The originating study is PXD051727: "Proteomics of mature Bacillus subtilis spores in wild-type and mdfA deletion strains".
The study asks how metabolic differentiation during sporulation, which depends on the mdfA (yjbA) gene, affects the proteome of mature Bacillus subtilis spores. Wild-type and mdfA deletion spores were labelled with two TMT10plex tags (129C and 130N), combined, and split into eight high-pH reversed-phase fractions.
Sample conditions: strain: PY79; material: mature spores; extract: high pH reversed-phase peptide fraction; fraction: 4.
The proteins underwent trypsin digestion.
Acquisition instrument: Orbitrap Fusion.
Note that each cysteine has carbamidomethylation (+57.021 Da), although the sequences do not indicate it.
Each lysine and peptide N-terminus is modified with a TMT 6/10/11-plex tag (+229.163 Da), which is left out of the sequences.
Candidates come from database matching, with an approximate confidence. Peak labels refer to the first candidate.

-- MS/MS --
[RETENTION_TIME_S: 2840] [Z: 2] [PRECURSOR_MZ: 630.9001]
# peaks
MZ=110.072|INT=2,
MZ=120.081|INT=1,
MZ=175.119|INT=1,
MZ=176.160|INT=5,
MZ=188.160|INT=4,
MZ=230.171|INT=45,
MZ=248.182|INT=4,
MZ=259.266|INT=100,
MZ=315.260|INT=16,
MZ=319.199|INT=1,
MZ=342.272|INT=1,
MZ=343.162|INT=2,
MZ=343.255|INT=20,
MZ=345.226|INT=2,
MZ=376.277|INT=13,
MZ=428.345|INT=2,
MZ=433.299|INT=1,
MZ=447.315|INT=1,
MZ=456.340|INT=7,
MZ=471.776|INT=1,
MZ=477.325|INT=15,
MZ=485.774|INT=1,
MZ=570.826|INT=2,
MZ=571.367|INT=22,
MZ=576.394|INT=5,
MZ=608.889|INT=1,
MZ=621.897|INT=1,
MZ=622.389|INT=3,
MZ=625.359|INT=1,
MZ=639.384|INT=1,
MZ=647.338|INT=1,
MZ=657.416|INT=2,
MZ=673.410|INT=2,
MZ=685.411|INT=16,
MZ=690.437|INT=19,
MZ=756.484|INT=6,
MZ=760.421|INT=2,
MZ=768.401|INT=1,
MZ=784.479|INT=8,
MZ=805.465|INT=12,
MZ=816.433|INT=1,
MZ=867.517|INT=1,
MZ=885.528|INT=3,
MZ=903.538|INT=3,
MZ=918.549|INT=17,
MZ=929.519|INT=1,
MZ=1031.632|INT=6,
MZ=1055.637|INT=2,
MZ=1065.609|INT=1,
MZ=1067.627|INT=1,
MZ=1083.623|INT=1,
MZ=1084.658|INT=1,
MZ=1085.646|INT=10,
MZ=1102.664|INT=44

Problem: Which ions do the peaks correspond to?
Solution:
* 376.277 = y(1) +K
* 477.325 = y(2) +T
* 576.394 = y(3) +V
* 690.437 = y(4) +N
* 805.465 = y(5) +D
* 918.549 = y(6) +I
* 343.255 = b(1) +I
* 456.340 = b(2) +I
* 571.367 = b(3) +D
* 685.411 = b(4) +N
* 784.479 = b(5) +V
* 885.528 = b(6) +T
* 673.410 = y(4)-NH3
* 867.517 = b(6)-H2O
* 315.260 = a(1)
* 428.345 = a(2)
* 657.416 = a(4)
* 756.484 = a(5)
* 621.897 = prec-H2O 2+
* 622.389 = prec-NH3 2+
* 343.162 = int. IDN
* 230.171 = cleaved tag

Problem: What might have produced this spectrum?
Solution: IIDNVTK
ID confidence: almost certain

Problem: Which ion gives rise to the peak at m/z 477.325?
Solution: The annotation at m/z 477.325 is y(2), which stands for the last 2 residues (TK), charge 1+.

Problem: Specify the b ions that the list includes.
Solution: b1, b2, b3, b4, b5 and b6.

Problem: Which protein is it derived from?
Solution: Probable polysaccharide deacetylase PdaB (pdaB, P50865), residues 193 to 199.

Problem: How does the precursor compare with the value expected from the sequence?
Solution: Compared with the calculated m/z (630.9000), the error amounts to +0.1 ppm.